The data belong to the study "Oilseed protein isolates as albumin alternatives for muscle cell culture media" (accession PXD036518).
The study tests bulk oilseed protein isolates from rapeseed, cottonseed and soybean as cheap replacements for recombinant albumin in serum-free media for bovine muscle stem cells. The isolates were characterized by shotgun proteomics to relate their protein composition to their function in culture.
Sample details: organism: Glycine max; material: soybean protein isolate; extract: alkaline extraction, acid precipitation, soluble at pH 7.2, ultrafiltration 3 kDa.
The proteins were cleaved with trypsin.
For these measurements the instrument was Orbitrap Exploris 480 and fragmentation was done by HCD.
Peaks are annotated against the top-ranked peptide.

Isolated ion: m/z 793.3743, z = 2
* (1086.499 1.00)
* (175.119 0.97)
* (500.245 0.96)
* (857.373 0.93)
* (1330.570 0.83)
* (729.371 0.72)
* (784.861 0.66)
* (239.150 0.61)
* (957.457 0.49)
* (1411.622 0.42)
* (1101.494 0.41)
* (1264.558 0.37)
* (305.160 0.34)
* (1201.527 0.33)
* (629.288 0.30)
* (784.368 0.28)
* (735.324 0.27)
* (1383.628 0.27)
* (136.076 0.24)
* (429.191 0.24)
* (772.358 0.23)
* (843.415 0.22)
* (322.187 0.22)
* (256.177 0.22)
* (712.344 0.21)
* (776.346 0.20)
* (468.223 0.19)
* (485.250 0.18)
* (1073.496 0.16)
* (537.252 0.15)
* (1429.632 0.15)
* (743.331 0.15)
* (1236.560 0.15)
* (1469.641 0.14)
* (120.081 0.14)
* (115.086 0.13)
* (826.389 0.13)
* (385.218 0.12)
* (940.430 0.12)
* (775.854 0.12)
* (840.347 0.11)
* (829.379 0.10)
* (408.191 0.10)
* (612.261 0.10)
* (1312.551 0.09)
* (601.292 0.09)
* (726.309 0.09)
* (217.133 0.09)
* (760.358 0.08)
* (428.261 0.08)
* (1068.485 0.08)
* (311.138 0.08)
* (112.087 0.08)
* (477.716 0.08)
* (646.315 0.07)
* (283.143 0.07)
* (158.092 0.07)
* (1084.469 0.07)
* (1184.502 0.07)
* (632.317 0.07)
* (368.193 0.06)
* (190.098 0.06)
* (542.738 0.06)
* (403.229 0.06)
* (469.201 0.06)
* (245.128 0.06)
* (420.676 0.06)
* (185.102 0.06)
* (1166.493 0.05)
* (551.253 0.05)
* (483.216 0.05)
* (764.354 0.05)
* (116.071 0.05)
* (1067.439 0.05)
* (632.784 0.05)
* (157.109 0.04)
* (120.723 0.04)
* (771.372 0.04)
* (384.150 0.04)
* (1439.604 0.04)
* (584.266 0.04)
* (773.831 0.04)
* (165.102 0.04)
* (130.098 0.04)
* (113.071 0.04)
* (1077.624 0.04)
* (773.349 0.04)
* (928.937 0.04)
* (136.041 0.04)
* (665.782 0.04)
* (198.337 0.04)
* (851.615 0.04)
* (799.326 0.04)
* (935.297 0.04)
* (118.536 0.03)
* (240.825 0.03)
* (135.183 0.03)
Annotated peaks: 175.119 is y1+ +R | 322.187 is y2+ +F | 485.250 is y3+ +Y | 632.317 is y4+ +F | 729.371 is y5+ +P | 843.415 is y6+ +N | 957.457 is y7+ +N | 1086.499 is y8+ +E | 1201.527 is y9+ +D | 1330.570 is y10+ +E | 665.782 is y10++ | 256.177 is b2+ +VR | 385.218 is b3+ +E | 500.245 is b4+ +D | 629.288 is b5+ +E | 743.331 is b6+ +N | 857.373 is b7+ +N | 429.191 is b7++ | 477.716 is b8++ +P | 1101.494 is b9+ +F | 551.253 is b9++ | 1264.558 is b10+ +Y | 632.784 is b10++ | 1411.622 is b11+ +F | 157.109 is y1-H2O+ | 158.092 is y1-NH3+ | 305.160 is y2-NH3+ | 468.223 is y3-NH3+ | 712.344 is y5-NH3+ | 826.389 is y6-NH3+ | 940.430 is y7-NH3+ | 1068.485 is y8-H2O+ | 1184.502 is y9-NH3+ | 1312.551 is y10-H2O+ | 1469.641 is y11-NH3+ | 735.324 is y11-NH3++ | 239.150 is b2-NH3+ | 368.193 is b3-NH3+ | 483.216 is b4-NH3+ | 612.261 is b5-NH3+ | 726.309 is b6-NH3+ | 840.347 is b7-NH3+ | 420.676 is b7-NH3++ | 469.201 is b8-NH3++ | 1084.469 is b9-NH3+ | 542.738 is b9-NH3++ | 601.292 is a5+ | 829.379 is a7+ | 1073.496 is a9+ | 1236.560 is a10+ | 1383.628 is a11+ | 784.368 is precursor-H2O++ | 784.861 is precursor-NH3++ | 217.133 is int(PF-CO) | 245.128 is int(PF) | 283.143 is int(FY-CO) | 311.138 is int(FY) | 408.191 is int(PFY) | 112.087 is R-NH3 immonium | 120.081 is F immonium | 136.076 is Y immonium
Candidate peptides: {"VREDENNPFYFR": "very strong, 99%"}
Chemical formula: C71H100N20O22
Calculated mass: 1584.7321 Da
Mass error: +1.2 ppm
Bond coverage: 10 of 11
Neutral mass: 1584.734 Da